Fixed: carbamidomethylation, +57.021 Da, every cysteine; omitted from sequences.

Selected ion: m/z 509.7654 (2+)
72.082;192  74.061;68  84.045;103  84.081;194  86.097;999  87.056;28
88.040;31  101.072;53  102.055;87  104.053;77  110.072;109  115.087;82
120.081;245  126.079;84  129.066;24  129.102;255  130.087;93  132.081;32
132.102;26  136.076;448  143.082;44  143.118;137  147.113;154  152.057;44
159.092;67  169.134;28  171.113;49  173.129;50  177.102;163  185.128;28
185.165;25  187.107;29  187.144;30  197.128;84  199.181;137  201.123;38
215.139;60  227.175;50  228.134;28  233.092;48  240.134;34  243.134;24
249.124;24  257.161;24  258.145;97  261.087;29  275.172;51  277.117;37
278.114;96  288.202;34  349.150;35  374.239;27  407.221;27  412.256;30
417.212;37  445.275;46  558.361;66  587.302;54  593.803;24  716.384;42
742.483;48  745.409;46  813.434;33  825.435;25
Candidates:
* AAMDLELQK (likely)
Explained peaks:
- 147.113: y1+
- 275.172: y2+
- 745.409: y6+
- 143.082: b2+
- 129.102: y1-H2O+
- 130.087: y1-NH3+
- 257.161: y2-H2O+
- 258.145: y2-NH3+
- 115.087: a2+
- 84.045: E-H2O immonium
- 84.081: K-NH3 immonium
- 86.097: L/I immonium
- 88.040: D immonium
- 101.072: Q immonium
- 102.055: E immonium
- 104.053: M immonium

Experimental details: Derived from Mus musculus. Proteolysis was carried out with trypsin. Acquisition instrument: timsTOF. Note that fragments of known charge are reported as if singly charged.